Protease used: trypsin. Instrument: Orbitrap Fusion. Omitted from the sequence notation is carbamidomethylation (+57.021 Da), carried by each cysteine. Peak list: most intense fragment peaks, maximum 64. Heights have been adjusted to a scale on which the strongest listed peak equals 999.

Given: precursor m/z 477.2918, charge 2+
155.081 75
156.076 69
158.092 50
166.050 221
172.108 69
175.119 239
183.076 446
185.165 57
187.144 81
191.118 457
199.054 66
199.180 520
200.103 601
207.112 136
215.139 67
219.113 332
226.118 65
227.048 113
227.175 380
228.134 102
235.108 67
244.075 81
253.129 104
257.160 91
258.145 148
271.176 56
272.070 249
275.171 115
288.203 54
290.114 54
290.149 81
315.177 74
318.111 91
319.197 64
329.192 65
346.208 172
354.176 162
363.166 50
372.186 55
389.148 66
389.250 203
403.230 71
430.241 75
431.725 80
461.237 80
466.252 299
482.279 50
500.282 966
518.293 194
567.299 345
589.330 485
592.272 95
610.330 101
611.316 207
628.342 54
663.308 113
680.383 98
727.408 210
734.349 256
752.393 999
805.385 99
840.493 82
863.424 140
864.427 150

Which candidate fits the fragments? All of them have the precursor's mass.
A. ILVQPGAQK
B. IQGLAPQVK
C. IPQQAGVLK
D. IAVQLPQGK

Option A. The matched b and y ions number 8 for A, 1 for B, 1 for C and 1 for D.

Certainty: near certain, 99%
Peak labels: y5 = 500.282; a2 = 199.180; b2 = 227.175; y7 = 727.408; y6-NH3 = 611.316; y3 = 346.208; internal-QPGA = 354.176; y2-NH3 = 258.145; y2 = 275.171; y2-H2O = 257.160; y8 = 840.493; y4 = 403.230; internal-PGA = 226.118; y6 = 628.342
Likely interfering peptide: AQYAETIR (2+), giving y1 = 175.119; b2 = 200.103; y2 = 288.203; b3 = 363.166; y3 = 389.250; y4 = 518.293; y5 = 589.330; y6 = 752.393